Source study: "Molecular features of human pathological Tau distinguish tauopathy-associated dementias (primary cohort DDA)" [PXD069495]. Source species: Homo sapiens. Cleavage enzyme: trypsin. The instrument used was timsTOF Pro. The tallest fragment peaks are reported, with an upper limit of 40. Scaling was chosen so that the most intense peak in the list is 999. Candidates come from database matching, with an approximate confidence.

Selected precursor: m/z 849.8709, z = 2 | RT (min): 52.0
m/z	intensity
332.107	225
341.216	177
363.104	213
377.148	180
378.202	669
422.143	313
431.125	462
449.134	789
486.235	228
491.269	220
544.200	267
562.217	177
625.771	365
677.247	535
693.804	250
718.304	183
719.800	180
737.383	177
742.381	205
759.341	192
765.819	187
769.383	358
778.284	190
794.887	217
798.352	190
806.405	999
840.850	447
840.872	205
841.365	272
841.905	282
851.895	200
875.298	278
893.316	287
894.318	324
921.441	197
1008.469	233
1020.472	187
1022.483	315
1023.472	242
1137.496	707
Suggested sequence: [+27.9949]-MSDSLDTDPSMLGSSK
Estimated probability: 35%
Observed mass: 1697.727 Da
Ion assignments:
332.107	225	internal DTD
341.216	177	?
363.104	213	?
377.148	180	?
378.202	669	y(4)
422.143	313	?
431.125	462	b(4)-H2O
449.134	789	b(4)
486.235	228	internal PSMLG
491.269	220	?
544.200	267	b(5)-H2O
562.217	177	b(5)
625.771	365	?
677.247	535	b(6)
693.804	250	?
718.304	183	y(14)-NH3++
719.800	180	?
737.383	177	?
742.381	205	?
759.341	192	?
765.819	187	?
769.383	358	?
778.284	190	b(7)
794.887	217	?
798.352	190	?
806.405	999	y(8)
840.850	447	prec-H2O++
840.872	205	?
841.365	272	prec-NH3++
841.905	282	?
851.895	200	?
875.298	278	b(8)-H2O
893.316	287	b(8)
894.318	324	b(8) isotope
921.441	197	y(9)
1008.469	233	?
1020.472	187	?
1022.483	315	y(10)
1023.472	242	?
1137.496	707	y(11)